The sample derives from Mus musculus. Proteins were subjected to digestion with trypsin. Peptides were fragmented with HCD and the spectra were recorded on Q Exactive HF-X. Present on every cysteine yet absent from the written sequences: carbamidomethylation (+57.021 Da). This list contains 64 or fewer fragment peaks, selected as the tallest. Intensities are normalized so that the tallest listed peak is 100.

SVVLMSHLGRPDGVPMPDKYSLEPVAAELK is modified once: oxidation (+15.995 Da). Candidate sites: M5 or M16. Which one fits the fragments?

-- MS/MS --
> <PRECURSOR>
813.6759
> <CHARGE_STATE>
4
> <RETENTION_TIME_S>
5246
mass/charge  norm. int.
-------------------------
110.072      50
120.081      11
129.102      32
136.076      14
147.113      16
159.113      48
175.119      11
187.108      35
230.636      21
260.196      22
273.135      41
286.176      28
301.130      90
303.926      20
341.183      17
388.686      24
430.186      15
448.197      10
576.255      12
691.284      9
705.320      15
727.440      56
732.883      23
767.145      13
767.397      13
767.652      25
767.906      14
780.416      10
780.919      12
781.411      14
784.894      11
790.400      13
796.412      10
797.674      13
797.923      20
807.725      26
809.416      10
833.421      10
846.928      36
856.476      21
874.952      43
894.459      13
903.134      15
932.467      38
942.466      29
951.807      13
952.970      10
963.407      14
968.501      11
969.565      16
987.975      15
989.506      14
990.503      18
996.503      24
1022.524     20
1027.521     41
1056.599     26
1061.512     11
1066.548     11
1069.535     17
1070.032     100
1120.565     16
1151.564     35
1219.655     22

Supporting ion data: b14(2+) at 732.883, b15(2+) at 781.411 and y16(2+) at 894.459. Fit: M5, not M16. The location is M5: SVVLM(+15.99)SHLGRPDGVPMPDKYSLEPVAAELK.

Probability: 99%
Annotation: 110.072 [immonium H]; 129.102 [y1-H2O]; 136.076 [immonium Y]; 147.113 [y1]; 159.113 [a2]; 187.108 [b2]; 260.196 [y2]; 286.176 [b3]; 341.183 [internal PDK]; 727.440 [y7]; 732.883 [b14(2+)]; 767.145 [y28(4+)]; 767.397 [y28(4+) M+1]; 767.652 [y28(4+) M+2]; 767.906 [y28(4+) M+3]; 780.416 [y14(2+)]; 780.919 [y14(2+) M+1]; 781.411 [b15(2+)]; 790.400 [y22(3+)]; 797.674 [precursor-CH4SO(4+)]; 797.923 [precursor-CH4SO(4+) M+1]; 809.416 [precursor-NH3(4+)]; 846.928 [b16(2+)]; 856.476 [y8]; 894.459 [y16(2+)]; 951.807 [y26(3+)]; 952.970 [b18(2+)]; 969.565 [y9]; 989.506 [y27(3+)]; 1022.524 [y28(3+)]; 1056.599 [y10]; 1069.535 [y20-H2O(2+)]; 1070.032 [y20-NH3(2+)]; 1219.655 [y11]